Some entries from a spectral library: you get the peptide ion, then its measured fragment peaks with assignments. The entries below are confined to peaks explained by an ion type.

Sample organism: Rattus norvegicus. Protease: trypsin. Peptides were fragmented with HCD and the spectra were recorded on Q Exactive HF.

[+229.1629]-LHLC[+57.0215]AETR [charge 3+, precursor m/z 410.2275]
102.055|5 (imm. E)
110.072|100 (imm. H)
112.087|13 (imm. R-NH3)
133.043|15 (imm. C(cam))
158.093|22 (y1-NH3)
175.119|87 (y1)
230.171|38 (tag ion)
240.661|22 (b2^2)
259.141|5 (y2-NH3)
276.167|36 (y2)
315.260|11 (a1)
343.255|46 (b1)
361.118|5 (C[+57.0215]AE internal)
377.218|5 (b4^2)
405.207|7 (y3)
452.319|15 (a2)
476.247|35 (y4)
480.314|85 (b2)
593.397|10 (b3)
636.279|57 (y5)
749.366|11 (y6)
Confidence: 0.99

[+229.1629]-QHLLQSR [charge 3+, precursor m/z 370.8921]
110.072|100 (imm. H)
112.087|10 (imm. R-NH3)
158.093|9 (y1-NH3)
175.119|42 (y1)
230.171|24 (tag ion)
245.124|5 (y2-NH3)
248.148|16 (b2^2)
262.152|9 (y2)
330.234|8 (a1)
358.228|35 (b1)
373.184|7 (y3-NH3)
390.210|26 (y3)
467.294|9 (a2)
495.289|62 (b2)
503.295|50 (y4)
616.381|13 (y5)
Confidence: 0.99

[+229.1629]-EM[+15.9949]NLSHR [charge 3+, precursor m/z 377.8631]
102.056|34 (imm. E)
110.072|82 (imm. H)
112.087|18 (imm. R-NH3)
156.593|11 (y2^2)
158.093|22 (y1-NH3)
175.119|100 (y1)
230.171|63 (tag ion)
312.178|33 (y2)
331.219|15 (a1)
359.209|30 (b1)
399.208|76 (y3)
442.251|8 (b2-CH4SO)
506.247|19 (b2)
512.295|12 (y4)
556.295|23 (b3-CH4SO)
592.296|15 (a3)
620.294|36 (b3)
Confidence: 0.90

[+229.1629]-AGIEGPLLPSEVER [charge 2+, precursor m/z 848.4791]
112.088|7 (imm. R-NH3)
175.119|61 (y1)
230.171|100 (tag ion)
273.213|17 (a1)
301.208|30 (b1)
358.229|22 (b2)
403.231|19 (y3)
443.320|18 (a3)
471.313|32 (b3)
572.364|11 (a4)
600.356|47 (b4)
657.381|22 (b5)
699.339|10 (y6-NH3)
716.359|32 (y6)
829.446|7 (y7)
830.444|8 (y7 M+1)
839.479|23 (prec-H2O^2)
867.512|26 (b7)
980.602|38 (b8)
1039.593|13 (y9)
1096.604|41 (y10)
1225.656|20 (y11)
1395.764|19 (y13)
1521.820|11 (b13)
Confidence: 0.99